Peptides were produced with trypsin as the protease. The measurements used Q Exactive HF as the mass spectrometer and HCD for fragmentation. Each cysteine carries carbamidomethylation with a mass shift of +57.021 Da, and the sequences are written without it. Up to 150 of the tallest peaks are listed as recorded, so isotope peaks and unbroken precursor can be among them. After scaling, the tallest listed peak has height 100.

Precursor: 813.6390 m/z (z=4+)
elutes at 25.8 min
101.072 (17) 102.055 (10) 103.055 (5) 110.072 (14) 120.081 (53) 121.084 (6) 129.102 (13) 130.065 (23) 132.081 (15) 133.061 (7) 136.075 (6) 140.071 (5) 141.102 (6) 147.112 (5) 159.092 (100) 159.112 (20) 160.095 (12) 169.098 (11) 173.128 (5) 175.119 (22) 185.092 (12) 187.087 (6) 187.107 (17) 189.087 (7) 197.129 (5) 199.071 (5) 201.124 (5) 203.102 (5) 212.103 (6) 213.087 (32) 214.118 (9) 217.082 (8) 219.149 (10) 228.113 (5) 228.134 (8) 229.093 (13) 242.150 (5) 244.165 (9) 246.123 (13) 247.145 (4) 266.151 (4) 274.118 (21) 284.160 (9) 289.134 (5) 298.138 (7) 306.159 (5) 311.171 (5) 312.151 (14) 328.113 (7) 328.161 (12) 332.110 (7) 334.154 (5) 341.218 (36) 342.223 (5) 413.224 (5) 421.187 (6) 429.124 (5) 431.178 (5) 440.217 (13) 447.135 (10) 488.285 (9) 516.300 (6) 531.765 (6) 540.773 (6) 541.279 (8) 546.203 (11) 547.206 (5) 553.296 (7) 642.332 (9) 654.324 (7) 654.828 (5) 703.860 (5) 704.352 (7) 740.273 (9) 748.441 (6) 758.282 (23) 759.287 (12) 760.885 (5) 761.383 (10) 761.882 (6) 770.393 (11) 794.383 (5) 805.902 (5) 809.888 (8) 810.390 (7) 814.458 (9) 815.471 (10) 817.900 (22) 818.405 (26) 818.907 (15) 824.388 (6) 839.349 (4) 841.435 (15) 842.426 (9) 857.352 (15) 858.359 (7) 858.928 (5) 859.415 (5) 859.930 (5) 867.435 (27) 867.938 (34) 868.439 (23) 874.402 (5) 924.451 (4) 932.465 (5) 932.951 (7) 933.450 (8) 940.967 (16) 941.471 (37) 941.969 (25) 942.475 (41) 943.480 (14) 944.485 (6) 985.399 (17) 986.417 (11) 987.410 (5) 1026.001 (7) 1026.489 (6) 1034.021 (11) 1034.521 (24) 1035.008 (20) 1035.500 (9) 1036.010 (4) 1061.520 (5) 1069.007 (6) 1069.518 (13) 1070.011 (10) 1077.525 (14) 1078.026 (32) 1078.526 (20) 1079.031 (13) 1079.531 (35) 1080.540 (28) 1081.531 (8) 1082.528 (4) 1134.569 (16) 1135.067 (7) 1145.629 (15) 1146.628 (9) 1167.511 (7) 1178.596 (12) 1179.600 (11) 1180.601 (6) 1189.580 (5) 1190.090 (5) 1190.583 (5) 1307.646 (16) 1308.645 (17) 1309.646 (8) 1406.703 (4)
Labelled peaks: 175.119 (y1+ +R); 413.224 (y3+ +TH); 541.279 (y4+ +Q); 642.332 (y5+ +T); 770.393 (y6+ +Q); 841.435 (y7+ +A); 942.475 (y8+ +T); 1079.531 (y9+ +H); 1178.596 (y10+ +V); 1307.646 (y11+ +E); 654.324 (y11++); 1406.703 (y12+ +V); 703.860 (y12++); 760.885 (y13++ +N); 817.900 (y14++ +N); 867.435 (y15++ +V); 940.967 (y16++ +F); 1034.021 (y17++ +W); 1077.525 (y18++ +S); 187.107 (b2+ +VS); 431.178 (b4+ +ED); 546.203 (b5+ +D); 758.282 (b7+ +PD); 857.352 (b8+ +V); 985.399 (b9+ +Q); 1026.489 (b27+++); 1061.520 (y9-H2O+); 858.928 (y15-NH3++); 932.465 (y16-NH3++); 1069.007 (y18-NH3++); 1189.580 (y20-NH3++); 169.098 (b2-H2O+); 298.138 (b3-H2O+); 740.273 (b7-H2O+); 839.349 (b8-H2O+); 1167.511 (b11-H2O+); 159.112 (a2+); 173.128 (IS-CO internal); 185.092 (DP-CO internal); 189.087 (SE-CO internal); 199.071 (SE-H2O internal); 201.124 (IS internal); 213.087 (DP internal); 214.118 (VN internal); 217.082 (SE internal); 219.149 (FV-CO internal); 228.134 (VQ internal); 229.093 (NN internal); 242.150 (QI internal); 246.123 (SW-CO internal); 247.145 (FV internal); 274.118 (SW internal); 306.159 (WF-CO internal); 328.113 (DDP internal); 328.161 (VNN internal); 332.110 (SED internal); 334.154 (WF internal); 341.218 (VQI internal); 421.187 (SWF internal); 447.135 (SEDD internal); 553.296 (PDVQI internal); 101.072 (Imm-Q); 102.055 (Imm-E); 110.072 (Imm-H); 120.081 (Imm-F); 159.092 (Imm-W); 121.084 (Imm-F 13C); 160.095 (Imm-W 13C); 342.223 (VQI internal 13C); 547.206 (b5+ 13C); 654.828 (y11++ 13C); 759.287 (b7+ 13C); 818.405 (y14++ 13C); 818.907 (y14++ 13C2); 858.359 (b8+ 13C); 867.938 (y15++ 13C); 868.439 (y15++ 13C2); 943.480 (y8+ 13C); 944.485 (y8+ 13C2); 1034.521 (y17++ 13C); 1078.026 (y18++ 13C); 1078.526 (y18++ 13C2); 1079.031 (y18++ 13C3); 1080.540 (y9+ 13C); 1179.600 (y10+ 13C); 1180.601 (y10+ 13C2); 1190.090 (y20-NH3++ 13C); 1190.583 (y20-NH3++ 13C2); 1308.645 (y11+ 13C); 1309.646 (y11+ 13C2)
Top hit: VSEDDPDVQISWFVNNVEVHTAQTQTHR, probability 99%
Theoretical neutral mass: 3250.5279 Da | Precursor error: -0.3 ppm | Bonds covered: 23 of 27 | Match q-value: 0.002 | Peptide ends: one end was not made by the enzyme | Residues the ladder does not order: V1-S2, E3-D4, P6-D7, T26-H27